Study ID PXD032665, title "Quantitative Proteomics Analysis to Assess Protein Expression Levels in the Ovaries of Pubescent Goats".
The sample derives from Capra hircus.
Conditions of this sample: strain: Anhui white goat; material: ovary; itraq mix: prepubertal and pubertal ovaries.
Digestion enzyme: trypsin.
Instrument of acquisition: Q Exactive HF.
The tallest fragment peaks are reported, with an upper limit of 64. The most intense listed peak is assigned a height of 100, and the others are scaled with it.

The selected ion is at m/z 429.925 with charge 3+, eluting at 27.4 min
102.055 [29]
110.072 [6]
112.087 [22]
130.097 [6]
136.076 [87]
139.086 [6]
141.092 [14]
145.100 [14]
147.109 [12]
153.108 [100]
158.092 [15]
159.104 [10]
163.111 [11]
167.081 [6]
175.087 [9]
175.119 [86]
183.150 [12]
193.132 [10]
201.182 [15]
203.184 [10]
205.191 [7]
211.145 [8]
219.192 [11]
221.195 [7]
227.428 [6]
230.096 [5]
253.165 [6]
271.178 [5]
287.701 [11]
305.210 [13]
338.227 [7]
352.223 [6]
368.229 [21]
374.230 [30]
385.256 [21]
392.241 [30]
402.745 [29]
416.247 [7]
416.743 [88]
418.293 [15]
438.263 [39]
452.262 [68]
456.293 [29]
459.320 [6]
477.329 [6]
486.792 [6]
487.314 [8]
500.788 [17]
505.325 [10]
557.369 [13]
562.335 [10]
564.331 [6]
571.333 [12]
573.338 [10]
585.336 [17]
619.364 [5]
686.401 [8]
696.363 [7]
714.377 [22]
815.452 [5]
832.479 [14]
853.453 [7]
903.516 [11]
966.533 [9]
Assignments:
| m/z | ion |
|---|---|
| 102.055 | imm(E) |
| 112.087 | imm(R-NH3) |
| 158.092 | y1-NH3 |
| 175.119 | y1 |
| 183.150 | int(PL-CO) |
| 193.132 | y3 2+ |
| 211.145 | int(PL) |
| 271.178 | y2-NH3 |
| 287.701 | b2 2+ |
| 305.210 | cleaved tag |
| 352.223 | b3 2+ |
| 368.229 | y3-NH3 |
| 385.256 | y3 |
| 416.743 | b4 2+ |
| 418.293 | b1 |
| 452.262 | b5 2+ |
| 456.293 | y4 |
| 500.788 | b6 2+ |
| 557.369 | b2-NH3 |
| 585.336 | y5 |
| 686.401 | b3-NH3 |
| 696.363 | y6-H2O |
| 714.377 | y6 |
| 815.452 | b4-NH3 |
| 832.479 | b4 |
| 853.453 | y7-NH3 |
| 903.516 | b5 |
Proposed peptide: [+304.2054]-LREEAPLR
ID confidence: 0.99
Other contenders: none found
Molecular formula: C49[13C]7H98N17[15N]O16
Explained intensity: 50%
Bond coverage: 7 of 7
Protein match: LEM domain-containing protein 2 (LEMD2, A0A452F157)
Location: 63-70
Species: Capra hircus